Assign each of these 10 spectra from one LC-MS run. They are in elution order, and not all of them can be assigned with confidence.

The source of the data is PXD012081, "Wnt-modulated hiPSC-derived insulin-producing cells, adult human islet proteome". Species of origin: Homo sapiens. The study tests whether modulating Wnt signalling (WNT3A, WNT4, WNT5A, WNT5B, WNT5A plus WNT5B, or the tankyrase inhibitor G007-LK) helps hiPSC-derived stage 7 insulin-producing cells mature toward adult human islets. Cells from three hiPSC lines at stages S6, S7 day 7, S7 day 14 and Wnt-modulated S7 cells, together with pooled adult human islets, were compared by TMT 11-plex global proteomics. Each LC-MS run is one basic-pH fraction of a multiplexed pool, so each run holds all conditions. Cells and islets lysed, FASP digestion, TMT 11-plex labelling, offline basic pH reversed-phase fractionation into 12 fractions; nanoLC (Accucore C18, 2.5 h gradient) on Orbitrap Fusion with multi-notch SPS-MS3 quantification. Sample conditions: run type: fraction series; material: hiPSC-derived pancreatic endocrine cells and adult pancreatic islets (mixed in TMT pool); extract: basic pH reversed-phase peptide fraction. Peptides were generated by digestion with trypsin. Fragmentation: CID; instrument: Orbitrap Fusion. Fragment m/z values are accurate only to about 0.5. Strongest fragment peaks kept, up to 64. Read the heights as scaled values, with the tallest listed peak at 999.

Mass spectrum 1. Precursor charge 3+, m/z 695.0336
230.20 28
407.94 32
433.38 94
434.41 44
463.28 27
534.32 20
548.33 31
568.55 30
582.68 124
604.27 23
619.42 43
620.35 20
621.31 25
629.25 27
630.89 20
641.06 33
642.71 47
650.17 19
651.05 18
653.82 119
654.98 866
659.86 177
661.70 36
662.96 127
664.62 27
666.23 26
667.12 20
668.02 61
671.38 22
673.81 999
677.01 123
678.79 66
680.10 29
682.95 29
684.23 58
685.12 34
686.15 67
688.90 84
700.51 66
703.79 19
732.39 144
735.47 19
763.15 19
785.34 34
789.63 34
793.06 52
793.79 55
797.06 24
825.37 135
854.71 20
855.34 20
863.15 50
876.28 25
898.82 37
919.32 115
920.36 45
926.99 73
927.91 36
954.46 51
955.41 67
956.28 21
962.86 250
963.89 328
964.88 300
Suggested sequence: [TMT6plex]-GSMGNSIMRPNSSASK[TMT6plex] as its M+1 isotope, 85%; alternatively other, 15%
Peak labels:
230.20 28 <none>
407.94 32 <none>
433.38 94 <none>
434.41 44 <none>
463.28 27 <y2>
534.32 20 <none>
548.33 31 <none>
568.55 30 <none>
582.68 124 <b9 2+>
604.27 23 <none>
619.42 43 <none>
620.35 20 <none>
621.31 25 <y4>
629.25 27 <none>
630.89 20 <b10 2+>
641.06 33 <none>
642.71 47 <none>
650.17 19 <none>
651.05 18 <none>
653.82 119 <none>
654.98 866 <none>
659.86 177 <none>
661.70 36 <none>
662.96 127 <none>
664.62 27 <none>
666.23 26 <none>
667.12 20 <none>
668.02 61 <none>
671.38 22 <none>
673.81 999 <none>
677.01 123 <none>
678.79 66 <none>
680.10 29 <none>
682.95 29 <none>
684.23 58 <none>
685.12 34 <none>
686.15 67 <none>
688.90 84 <p-H2O 3+>
700.51 66 <none>
703.79 19 <none>
732.39 144 <none>
735.47 19 <none>
763.15 19 <none>
785.34 34 <none>
789.63 34 <y13 2+>
793.06 52 <none>
793.79 55 <none>
797.06 24 <none>
825.37 135 <none>
854.71 20 <none>
855.34 20 <none>
863.15 50 <none>
876.28 25 <none>
898.82 37 <none>
919.32 115 <y7>
920.36 45 <y7 13C>
926.99 73 <none>
927.91 36 <none>
954.46 51 <none>
955.41 67 <none>
956.28 21 <none>
962.86 250 <none>
963.89 328 <none>
964.88 300 <none>

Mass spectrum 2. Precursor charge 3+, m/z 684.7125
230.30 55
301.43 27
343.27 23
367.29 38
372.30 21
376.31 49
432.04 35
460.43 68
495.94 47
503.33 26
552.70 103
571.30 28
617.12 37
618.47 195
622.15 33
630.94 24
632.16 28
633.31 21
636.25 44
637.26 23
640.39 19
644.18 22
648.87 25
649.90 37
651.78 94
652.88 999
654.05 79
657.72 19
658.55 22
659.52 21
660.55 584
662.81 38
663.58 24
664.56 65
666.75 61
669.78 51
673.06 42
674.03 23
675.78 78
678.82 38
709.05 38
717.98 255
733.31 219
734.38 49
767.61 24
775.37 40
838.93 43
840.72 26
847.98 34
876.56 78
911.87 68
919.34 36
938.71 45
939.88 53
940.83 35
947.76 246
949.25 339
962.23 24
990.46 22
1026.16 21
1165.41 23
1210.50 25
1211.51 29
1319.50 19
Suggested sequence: [TMT6plex]-AAMDN[Deamidated]SEIAGEK[TMT6plex]K[TMT6plex], 98%
Peak labels:
230.30 55 <none>
301.43 27 <none>
343.27 23 <none>
367.29 38 <none>
372.30 21 <b2>
376.31 49 <y1>
432.04 35 <none>
460.43 68 <none>
495.94 47 <none>
503.33 26 <b3>
552.70 103 <y6 2+>
571.30 28 <none>
617.12 37 <y7 2+>
618.47 195 <b4>
622.15 33 <none>
630.94 24 <none>
632.16 28 <none>
633.31 21 <none>
636.25 44 <none>
637.26 23 <none>
640.39 19 <none>
644.18 22 <none>
648.87 25 <none>
649.90 37 <none>
651.78 94 <none>
652.88 999 <none>
654.05 79 <none>
657.72 19 <none>
658.55 22 <none>
659.52 21 <none>
660.55 584 <y8 2+ or b11 2+>
662.81 38 <none>
663.58 24 <none>
664.56 65 <none>
666.75 61 <none>
669.78 51 <none>
673.06 42 <none>
674.03 23 <none>
675.78 78 <none>
678.82 38 <none>
709.05 38 <none>
717.98 255 <y9 2+>
733.31 219 <b5 or y2>
734.38 49 <none>
767.61 24 <none>
775.37 40 <y10 2+>
838.93 43 <b12 2+>
840.72 26 <none>
847.98 34 <none>
876.56 78 <y12 2+>
911.87 68 <none>
919.34 36 <none>
938.71 45 <none>
939.88 53 <none>
940.83 35 <none>
947.76 246 <none>
949.25 339 <b7>
962.23 24 <none>
990.46 22 <none>
1026.16 21 <none>
1165.41 23 <none>
1210.50 25 <none>
1211.51 29 <none>
1319.50 19 <b11>

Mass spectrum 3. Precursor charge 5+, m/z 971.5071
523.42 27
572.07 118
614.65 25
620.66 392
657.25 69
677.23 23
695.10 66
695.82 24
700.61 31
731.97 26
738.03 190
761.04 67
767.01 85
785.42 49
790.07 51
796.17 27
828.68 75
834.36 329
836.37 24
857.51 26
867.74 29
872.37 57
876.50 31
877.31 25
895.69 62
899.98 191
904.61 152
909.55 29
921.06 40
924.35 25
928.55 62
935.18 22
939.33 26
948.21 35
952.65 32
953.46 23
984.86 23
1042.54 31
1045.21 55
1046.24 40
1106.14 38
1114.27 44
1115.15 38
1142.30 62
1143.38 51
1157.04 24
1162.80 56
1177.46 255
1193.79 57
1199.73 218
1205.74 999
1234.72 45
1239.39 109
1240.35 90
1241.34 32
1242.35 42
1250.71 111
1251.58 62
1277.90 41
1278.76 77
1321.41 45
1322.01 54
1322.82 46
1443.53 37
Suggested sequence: [TMT6plex]-EK[TMT6plex]PK[TMT6plex]EVAENQQNQSSDPEEEK[TMT6plex]GSQPPPAAESQSSLR as its M+1 isotope, 95%
Peak labels:
523.42 27 <none>
572.07 118 <y11 2+>
614.65 25 <none>
620.66 392 <y12 2+>
657.25 69 <none>
677.23 23 <y6>
695.10 66 <none>
695.82 24 <none>
700.61 31 <none>
731.97 26 <none>
738.03 190 <none>
761.04 67 <none>
767.01 85 <none>
785.42 49 <none>
790.07 51 <none>
796.17 27 <none>
828.68 75 <none>
834.36 329 <b16 3+>
836.37 24 <none>
857.51 26 <none>
867.74 29 <none>
872.37 57 <none>
876.50 31 <none>
877.31 25 <none>
895.69 62 <none>
899.98 191 <none>
904.61 152 <none>
909.55 29 <none>
921.06 40 <none>
924.35 25 <none>
928.55 62 <none>
935.18 22 <none>
939.33 26 <none>
948.21 35 <none>
952.65 32 <none>
953.46 23 <none>
984.86 23 <none>
1042.54 31 <none>
1045.21 55 <none>
1046.24 40 <none>
1106.14 38 <none>
1114.27 44 <none>
1115.15 38 <none>
1142.30 62 <none>
1143.38 51 <none>
1157.04 24 <none>
1162.80 56 <none>
1177.46 255 <y20 2+>
1193.79 57 <none>
1199.73 218 <b24-NH3 3+ or b24-H2O 3+>
1205.74 999 <b24 3+>
1234.72 45 <y21 2+>
1239.39 109 <y12>
1240.35 90 <y12 13C>
1241.34 32 <none>
1242.35 42 <none>
1250.71 111 <b16 2+>
1251.58 62 <none>
1277.90 41 <none>
1278.76 77 <none>
1321.41 45 <none>
1322.01 54 <none>
1322.82 46 <none>
1443.53 37 <none>

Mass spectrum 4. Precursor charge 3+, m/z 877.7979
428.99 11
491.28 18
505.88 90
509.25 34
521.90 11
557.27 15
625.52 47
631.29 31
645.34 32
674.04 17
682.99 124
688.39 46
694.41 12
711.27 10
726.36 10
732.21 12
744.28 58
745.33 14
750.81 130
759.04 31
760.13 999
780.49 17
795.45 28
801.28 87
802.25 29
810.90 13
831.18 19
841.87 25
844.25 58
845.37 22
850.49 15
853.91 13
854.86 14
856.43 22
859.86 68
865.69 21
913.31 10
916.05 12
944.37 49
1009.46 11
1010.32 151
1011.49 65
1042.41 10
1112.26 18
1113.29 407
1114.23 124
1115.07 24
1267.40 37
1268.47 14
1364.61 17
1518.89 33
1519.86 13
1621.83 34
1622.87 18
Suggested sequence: [TMT6plex]-GETGAVGAP[Oxidation]GAPGPP[Oxidation]GSPGPAGPTGK[TMT6plex], 65%; alternatively [TMT6plex]-GETGAVGAP[Oxidation]GAPGP[Oxidation]PGSPGPAGPTGK[TMT6plex], 5%; alternatively other, 30%
The site of the modification is ambiguous.
Peak labels for the first candidate:
428.99 11 <none>
491.28 18 <none>
505.88 90 <y9 2+>
509.25 34 <none>
521.90 11 <none>
557.27 15 <none>
625.52 47 <none>
631.29 31 <y4>
645.34 32 <b5>
674.04 17 <none>
682.99 124 <y13 2+ or b14 2+>
688.39 46 <y5>
694.41 12 <none>
711.27 10 <none>
726.36 10 <none>
732.21 12 <none>
744.28 58 <b6>
745.33 14 <b6 13C>
750.81 130 <y15-H2O 2+>
759.04 31 <none>
760.13 999 <y15 2+>
780.49 17 <none>
795.45 28 <y16 2+>
801.28 87 <b7>
802.25 29 <none>
810.90 13 <none>
831.18 19 <none>
841.87 25 <none>
844.25 58 <a8>
845.37 22 <none>
850.49 15 <none>
853.91 13 <none>
854.86 14 <none>
856.43 22 <y7>
859.86 68 <b18 2+>
865.69 21 <none>
913.31 10 <none>
916.05 12 <none>
944.37 49 <y20 2+>
1009.46 11 <none>
1010.32 151 <y9>
1011.49 65 <y9 13C>
1042.41 10 <none>
1112.26 18 <none>
1113.29 407 <b11>
1114.23 124 <b11 13C>
1115.07 24 <none>
1267.40 37 <none>
1268.47 14 <none>
1364.61 17 <none>
1518.89 33 <y15>
1519.86 13 <y15 13C>
1621.83 34 <b17>
1622.87 18 <b17 13C>

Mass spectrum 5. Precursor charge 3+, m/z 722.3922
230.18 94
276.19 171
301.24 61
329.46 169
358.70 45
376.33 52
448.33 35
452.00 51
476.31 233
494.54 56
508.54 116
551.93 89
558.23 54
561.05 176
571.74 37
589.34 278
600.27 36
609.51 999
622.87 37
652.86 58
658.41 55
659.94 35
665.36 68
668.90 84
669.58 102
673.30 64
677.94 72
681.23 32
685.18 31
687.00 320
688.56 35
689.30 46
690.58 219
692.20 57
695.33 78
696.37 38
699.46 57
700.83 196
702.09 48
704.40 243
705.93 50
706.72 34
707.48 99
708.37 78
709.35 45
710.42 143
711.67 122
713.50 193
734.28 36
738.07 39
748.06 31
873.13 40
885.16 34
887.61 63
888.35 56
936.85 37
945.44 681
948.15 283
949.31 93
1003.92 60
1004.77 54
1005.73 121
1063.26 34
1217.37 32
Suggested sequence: [TMT6plex]-AK[TMT6plex]PFLSN[Deamidated]SLGGQDDTR, 98%
Peak labels:
230.18 94 <none>
276.19 171 <y2>
301.24 61 <b1>
329.46 169 <none>
358.70 45 <none>
376.33 52 <none>
448.33 35 <none>
452.00 51 <none>
476.31 233 <none>
494.54 56 <none>
508.54 116 <b5 2+>
551.93 89 <b6 2+>
558.23 54 <none>
561.05 176 <none>
571.74 37 <none>
589.34 278 <none>
600.27 36 <none>
609.51 999 <b7 2+>
622.87 37 <none>
652.86 58 <b8 2+>
658.41 55 <b2>
659.94 35 <none>
665.36 68 <none>
668.90 84 <none>
669.58 102 <none>
673.30 64 <y6-H2O>
677.94 72 <none>
681.23 32 <none>
685.18 31 <none>
687.00 320 <none>
688.56 35 <none>
689.30 46 <none>
690.58 219 <none>
692.20 57 <none>
695.33 78 <none>
696.37 38 <none>
699.46 57 <none>
700.83 196 <b9-H2O 2+ or b9-NH3 2+>
702.09 48 <none>
704.40 243 <none>
705.93 50 <y13 2+>
706.72 34 <none>
707.48 99 <none>
708.37 78 <none>
709.35 45 <none>
710.42 143 <none>
711.67 122 <none>
713.50 193 <none>
734.28 36 <none>
738.07 39 <b10 2+>
748.06 31 <none>
873.13 40 <none>
885.16 34 <none>
887.61 63 <none>
888.35 56 <none>
936.85 37 <none>
945.44 681 <b14 2+>
948.15 283 <none>
949.31 93 <none>
1003.92 60 <none>
1004.77 54 <none>
1005.73 121 <none>
1063.26 34 <none>
1217.37 32 <none>

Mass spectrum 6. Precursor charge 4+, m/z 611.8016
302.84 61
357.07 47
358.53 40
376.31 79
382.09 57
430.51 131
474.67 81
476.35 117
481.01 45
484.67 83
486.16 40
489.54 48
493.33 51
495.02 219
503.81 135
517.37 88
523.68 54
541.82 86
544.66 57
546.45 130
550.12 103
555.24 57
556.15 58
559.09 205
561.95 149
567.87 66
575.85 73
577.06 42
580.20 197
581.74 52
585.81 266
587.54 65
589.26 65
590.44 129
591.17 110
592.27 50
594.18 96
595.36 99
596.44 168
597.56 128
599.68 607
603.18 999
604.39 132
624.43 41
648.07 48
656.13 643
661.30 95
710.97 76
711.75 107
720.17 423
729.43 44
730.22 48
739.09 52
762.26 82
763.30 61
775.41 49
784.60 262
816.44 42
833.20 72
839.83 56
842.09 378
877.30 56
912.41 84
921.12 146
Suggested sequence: [TMT6plex]-VFQGTDEQLNDLYHN[Deamidated]HQR, 50%; alternatively [TMT6plex]-VFQGTDEQLNDLYHNHQ[Deamidated]R, 35%; alternatively [TMT6plex]-VFQGTDEQLN[Deamidated]DLYHNHQR, 5%
The site of the modification is ambiguous.
Peak labels for the first candidate:
302.84 61 <none>
357.07 47 <none>
358.53 40 <none>
376.31 79 <none>
382.09 57 <none>
430.51 131 <none>
474.67 81 <none>
476.35 117 <b2>
481.01 45 <none>
484.67 83 <none>
486.16 40 <none>
489.54 48 <none>
493.33 51 <none>
495.02 219 <none>
503.81 135 <none>
517.37 88 <none>
523.68 54 <none>
541.82 86 <none>
544.66 57 <none>
546.45 130 <none>
550.12 103 <none>
555.24 57 <y4>
556.15 58 <none>
559.09 205 <none>
561.95 149 <none>
567.87 66 <none>
575.85 73 <none>
577.06 42 <none>
580.20 197 <none>
581.74 52 <none>
585.81 266 <none>
587.54 65 <none>
589.26 65 <none>
590.44 129 <y9-H2O 2+>
591.17 110 <none>
592.27 50 <none>
594.18 96 <none>
595.36 99 <none>
596.44 168 <none>
597.56 128 <none>
599.68 607 <y9 2+>
603.18 999 <none>
604.39 132 <none>
624.43 41 <b9 2+>
648.07 48 <none>
656.13 643 <y10 2+>
661.30 95 <b4>
710.97 76 <none>
711.75 107 <none>
720.17 423 <y11 2+>
729.43 44 <none>
730.22 48 <none>
739.09 52 <none>
762.26 82 <b5>
763.30 61 <none>
775.41 49 <none>
784.60 262 <y12 2+>
816.44 42 <none>
833.20 72 <none>
839.83 56 <none>
842.09 378 <y13 2+>
877.30 56 <none>
912.41 84 <none>
921.12 146 <y15 2+>

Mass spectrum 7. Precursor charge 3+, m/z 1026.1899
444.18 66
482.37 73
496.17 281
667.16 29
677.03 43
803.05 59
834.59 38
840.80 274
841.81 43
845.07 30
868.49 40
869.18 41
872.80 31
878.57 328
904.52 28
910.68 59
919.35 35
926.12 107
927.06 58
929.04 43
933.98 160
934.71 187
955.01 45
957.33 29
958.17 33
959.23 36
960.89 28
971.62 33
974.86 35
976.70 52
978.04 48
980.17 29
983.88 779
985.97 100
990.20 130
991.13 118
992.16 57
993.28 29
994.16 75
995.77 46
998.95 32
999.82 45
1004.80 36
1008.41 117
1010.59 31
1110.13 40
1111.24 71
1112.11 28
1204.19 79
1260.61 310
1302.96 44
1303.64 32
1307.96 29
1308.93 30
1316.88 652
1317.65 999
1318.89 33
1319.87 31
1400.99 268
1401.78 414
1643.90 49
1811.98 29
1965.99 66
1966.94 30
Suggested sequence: [TMT6plex]-GLARPEHPPPAPTGQDDPQSQLLPAPC[Carbamidomethyl] as its M+1 isotope, 75%; alternatively [TMT6plex]-GLARPEHPPPAPTGQDDPQSQ[Deamidated]LLPAPC[Carbamidomethyl], 5%; alternatively other, 20%
Deamidation and a 13C precursor both add about 1 Da.
Peak labels for the first candidate:
444.18 66 <y4>
482.37 73 <none>
496.17 281 <b7 2+>
667.16 29 <none>
677.03 43 <b11 2+>
803.05 59 <none>
834.59 38 <none>
840.80 274 <b22 3+>
841.81 43 <none>
845.07 30 <none>
868.49 40 <none>
869.18 41 <none>
872.80 31 <none>
878.57 328 <b23 3+>
904.52 28 <none>
910.68 59 <none>
919.35 35 <none>
926.12 107 <b16 2+>
927.06 58 <none>
929.04 43 <none>
933.98 160 <none>
934.71 187 <none>
955.01 45 <none>
957.33 29 <none>
958.17 33 <none>
959.23 36 <none>
960.89 28 <none>
971.62 33 <none>
974.86 35 <none>
976.70 52 <none>
978.04 48 <none>
980.17 29 <none>
983.88 779 <b17 2+>
985.97 100 <y19-H2O 2+>
990.20 130 <none>
991.13 118 <none>
992.16 57 <none>
993.28 29 <none>
994.16 75 <none>
995.77 46 <none>
998.95 32 <none>
999.82 45 <none>
1004.80 36 <none>
1008.41 117 <none>
1010.59 31 <none>
1110.13 40 <none>
1111.24 71 <none>
1112.11 28 <none>
1204.19 79 <none>
1260.61 310 <b22 2+>
1302.96 44 <none>
1303.64 32 <none>
1307.96 29 <none>
1308.93 30 <none>
1316.88 652 <b23 2+>
1317.65 999 <none>
1318.89 33 <none>
1319.87 31 <none>
1400.99 268 <b25 2+>
1401.78 414 <none>
1643.90 49 <none>
1811.98 29 <none>
1965.99 66 <b17>
1966.94 30 <b17 13C>

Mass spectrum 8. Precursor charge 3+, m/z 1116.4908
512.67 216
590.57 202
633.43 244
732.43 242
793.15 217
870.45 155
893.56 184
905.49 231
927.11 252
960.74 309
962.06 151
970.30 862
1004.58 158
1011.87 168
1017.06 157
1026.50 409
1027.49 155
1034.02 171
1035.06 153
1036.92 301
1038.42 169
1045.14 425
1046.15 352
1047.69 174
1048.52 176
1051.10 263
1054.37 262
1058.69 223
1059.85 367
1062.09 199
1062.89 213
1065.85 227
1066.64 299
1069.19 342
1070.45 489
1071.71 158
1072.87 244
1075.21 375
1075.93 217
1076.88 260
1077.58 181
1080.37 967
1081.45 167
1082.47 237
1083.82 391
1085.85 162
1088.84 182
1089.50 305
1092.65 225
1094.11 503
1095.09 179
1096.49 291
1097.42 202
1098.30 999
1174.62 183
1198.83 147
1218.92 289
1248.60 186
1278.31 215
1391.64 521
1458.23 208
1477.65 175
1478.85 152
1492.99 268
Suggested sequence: [TMT6plex]-TSM[Oxidation]IC[Carbamidomethyl]AGGDGVISSC[Carbamidomethyl]NGDSGGPLNC[Carbamidomethyl]QASDGR as its M+2 isotope, 40%; alternatively [TMT6plex]-TSMIC[Carbamidomethyl]AGGDGVISSC[Carbamidomethyl]NGDSGGP[Oxidation]LNC[Carbamidomethyl]QASDGR as its M+2 isotope, 15%; alternatively other, 45%
The site of the modification is ambiguous.
Peak labels for the first candidate:
512.67 216 <none>
590.57 202 <none>
633.43 244 <y6>
732.43 242 <none>
793.15 217 <y7>
870.45 155 <none>
893.56 184 <none>
905.49 231 <none>
927.11 252 <none>
960.74 309 <none>
962.06 151 <none>
970.30 862 <y19 2+>
1004.58 158 <none>
1011.87 168 <none>
1017.06 157 <none>
1026.50 409 <y20 2+>
1027.49 155 <none>
1034.02 171 <none>
1035.06 153 <none>
1036.92 301 <none>
1038.42 169 <none>
1045.14 425 <none>
1046.15 352 <none>
1047.69 174 <none>
1048.52 176 <none>
1051.10 263 <none>
1054.37 262 <none>
1058.69 223 <none>
1059.85 367 <none>
1062.09 199 <none>
1062.89 213 <none>
1065.85 227 <none>
1066.64 299 <none>
1069.19 342 <none>
1070.45 489 <none>
1071.71 158 <none>
1072.87 244 <none>
1075.21 375 <none>
1075.93 217 <y21 2+>
1076.88 260 <none>
1077.58 181 <b20-H2O 2+>
1080.37 967 <none>
1081.45 167 <none>
1082.47 237 <none>
1083.82 391 <none>
1085.85 162 <none>
1088.84 182 <none>
1089.50 305 <none>
1092.65 225 <none>
1094.11 503 <none>
1095.09 179 <none>
1096.49 291 <none>
1097.42 202 <none>
1098.30 999 <none>
1174.62 183 <y11>
1198.83 147 <none>
1218.92 289 <y25 2+>
1248.60 186 <none>
1278.31 215 <none>
1391.64 521 <none>
1458.23 208 <none>
1477.65 175 <none>
1478.85 152 <none>
1492.99 268 <none>

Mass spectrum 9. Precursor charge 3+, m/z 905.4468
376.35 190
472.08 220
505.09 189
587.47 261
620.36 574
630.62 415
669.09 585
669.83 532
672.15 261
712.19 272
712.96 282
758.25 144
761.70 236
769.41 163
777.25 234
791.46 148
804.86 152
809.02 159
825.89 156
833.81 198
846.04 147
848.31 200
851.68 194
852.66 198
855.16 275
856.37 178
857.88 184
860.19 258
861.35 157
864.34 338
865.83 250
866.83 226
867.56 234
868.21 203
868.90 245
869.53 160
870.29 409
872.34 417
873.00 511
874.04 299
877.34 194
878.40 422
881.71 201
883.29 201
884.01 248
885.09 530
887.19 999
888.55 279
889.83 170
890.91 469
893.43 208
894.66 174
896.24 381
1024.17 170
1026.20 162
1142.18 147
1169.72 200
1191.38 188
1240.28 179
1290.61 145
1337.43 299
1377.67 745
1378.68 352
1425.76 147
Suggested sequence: [TMT6plex]-IPMTPTSSFVSPPPPTAS[Phospho]PHSNR, 80%; alternatively [TMT6plex]-IPMTPTSSFVSPPPPTASPHS[Phospho]NR, 5%
The site of the modification is ambiguous.
Peak labels for the first candidate:
376.35 190 <none>
472.08 220 <none>
505.09 189 <none>
587.47 261 <none>
620.36 574 <y12-H3PO4 2+ or y11 2+>
630.62 415 <none>
669.09 585 <y12 2+>
669.83 532 <none>
672.15 261 <b4>
712.19 272 <none>
712.96 282 <y13 2+>
758.25 144 <none>
761.70 236 <none>
769.41 163 <b5>
777.25 234 <y6>
791.46 148 <y22 3+>
804.86 152 <none>
809.02 159 <none>
825.89 156 <b14-H2O 2+>
833.81 198 <none>
846.04 147 <none>
848.31 200 <y7>
851.68 194 <none>
852.66 198 <none>
855.16 275 <none>
856.37 178 <none>
857.88 184 <none>
860.19 258 <none>
861.35 157 <none>
864.34 338 <none>
865.83 250 <none>
866.83 226 <none>
867.56 234 <none>
868.21 203 <none>
868.90 245 <none>
869.53 160 <none>
870.29 409 <b6>
872.34 417 <none>
873.00 511 <p-H3PO4 3+>
874.04 299 <none>
877.34 194 <none>
878.40 422 <none>
881.71 201 <none>
883.29 201 <b15 2+>
884.01 248 <none>
885.09 530 <none>
887.19 999 <none>
888.55 279 <none>
889.83 170 <none>
890.91 469 <none>
893.43 208 <none>
894.66 174 <none>
896.24 381 <none>
1024.17 170 <none>
1026.20 162 <none>
1142.18 147 <none>
1169.72 200 <none>
1191.38 188 <b9>
1240.28 179 <y11>
1290.61 145 <b10>
1337.43 299 <y12>
1377.67 745 <b11>
1378.68 352 <b11 13C>
1425.76 147 <none>

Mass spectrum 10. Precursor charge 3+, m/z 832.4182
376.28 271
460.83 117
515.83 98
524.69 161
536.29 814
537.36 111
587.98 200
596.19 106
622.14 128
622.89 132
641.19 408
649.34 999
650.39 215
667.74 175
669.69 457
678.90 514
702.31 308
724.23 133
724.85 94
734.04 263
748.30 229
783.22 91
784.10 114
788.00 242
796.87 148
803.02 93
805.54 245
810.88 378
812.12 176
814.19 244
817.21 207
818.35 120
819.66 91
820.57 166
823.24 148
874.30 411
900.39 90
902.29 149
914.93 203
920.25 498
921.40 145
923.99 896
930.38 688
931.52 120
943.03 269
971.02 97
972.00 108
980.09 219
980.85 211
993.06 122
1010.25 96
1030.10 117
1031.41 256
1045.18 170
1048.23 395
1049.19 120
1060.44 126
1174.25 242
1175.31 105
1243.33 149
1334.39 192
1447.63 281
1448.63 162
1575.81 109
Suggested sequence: [TMT6plex]-QAC[Carbamidomethyl]IDIDEC[Carbamidomethyl]IQN[Deamidated]GVLC[Carbamidomethyl]K[TMT6plex], 99%
Peak labels:
376.28 271 <y1>
460.83 117 <y6 2+>
515.83 98 <none>
524.69 161 <y7 2+>
536.29 814 <y2>
537.36 111 <y2 13C>
587.98 200 <b8 2+>
596.19 106 <none>
622.14 128 <none>
622.89 132 <none>
641.19 408 <none>
649.34 999 <y3>
650.39 215 <y3 13C>
667.74 175 <b9 2+>
669.69 457 <none>
678.90 514 <none>
702.31 308 <b4>
724.23 133 <b10 2+>
724.85 94 <none>
734.04 263 <none>
748.30 229 <y4>
783.22 91 <y11 2+>
784.10 114 <none>
788.00 242 <none>
796.87 148 <none>
803.02 93 <none>
805.54 245 <y5>
810.88 378 <none>
812.12 176 <none>
814.19 244 <none>
817.21 207 <b5>
818.35 120 <b5 13C>
819.66 91 <none>
820.57 166 <none>
823.24 148 <none>
874.30 411 <b13 2+>
900.39 90 <none>
902.29 149 <none>
914.93 203 <b14-H2O 2+>
920.25 498 <y6>
921.40 145 <y6 13C>
923.99 896 <b14 2+>
930.38 688 <b6>
931.52 120 <b6 13C>
943.03 269 <none>
971.02 97 <none>
972.00 108 <none>
980.09 219 <none>
980.85 211 <none>
993.06 122 <none>
1010.25 96 <none>
1030.10 117 <none>
1031.41 256 <y7-NH3>
1045.18 170 <none>
1048.23 395 <y7>
1049.19 120 <y7 13C>
1060.44 126 <b16 2+ or y16-H2O 2+>
1174.25 242 <none>
1175.31 105 <none>
1243.33 149 <none>
1334.39 192 <b9>
1447.63 281 <b10>
1448.63 162 <b10 13C>
1575.81 109 <b11>